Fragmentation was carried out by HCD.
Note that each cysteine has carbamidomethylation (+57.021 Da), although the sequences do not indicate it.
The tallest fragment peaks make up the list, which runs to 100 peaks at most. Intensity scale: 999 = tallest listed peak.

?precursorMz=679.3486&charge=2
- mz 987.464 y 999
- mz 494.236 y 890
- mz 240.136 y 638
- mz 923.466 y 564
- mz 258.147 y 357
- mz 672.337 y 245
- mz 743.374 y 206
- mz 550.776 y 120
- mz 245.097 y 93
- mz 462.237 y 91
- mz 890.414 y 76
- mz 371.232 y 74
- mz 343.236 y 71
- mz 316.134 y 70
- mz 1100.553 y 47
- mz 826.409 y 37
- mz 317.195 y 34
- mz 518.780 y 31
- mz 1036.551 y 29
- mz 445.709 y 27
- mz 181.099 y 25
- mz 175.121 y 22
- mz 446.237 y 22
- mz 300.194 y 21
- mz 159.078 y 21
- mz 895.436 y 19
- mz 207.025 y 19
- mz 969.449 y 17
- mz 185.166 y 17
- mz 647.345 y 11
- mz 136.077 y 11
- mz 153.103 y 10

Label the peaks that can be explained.
| m/z | ion |
|---|---|
| 175.121 | y1 |
| 317.195 | y3 |
| 446.237 | y4 |
| 672.337 | y6 |
| 743.374 | y7 |
| 890.414 | y8 |
| 445.709 | y8(2+) |
| 987.464 | y9 |
| 494.236 | y9(2+) |
| 1100.553 | y10 |
| 550.776 | y10(2+) |
| 159.078 | b2 |
| 258.147 | b3 |
| 371.232 | b4 |
| 826.409 | y8-CH4SO |
| 923.466 | y9-CH4SO |
| 969.449 | y9-H2O |
| 462.237 | y9-CH4SO(2+) |
| 1036.551 | y10-CH4SO |
| 518.780 | y10-CH4SO(2+) |
| 240.136 | b3-H2O |
| 343.236 | a4 |
| 647.345 | p-CH4SO(2+) |
| 245.097 | internal PM[Oxidation] |
| 300.194 | internal SVL |
| 316.134 | internal PM[Oxidation]A |

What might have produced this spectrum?
ASVLPM[Oxidation]APEEAAR (0.99)

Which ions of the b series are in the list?
b2, b3 and b4.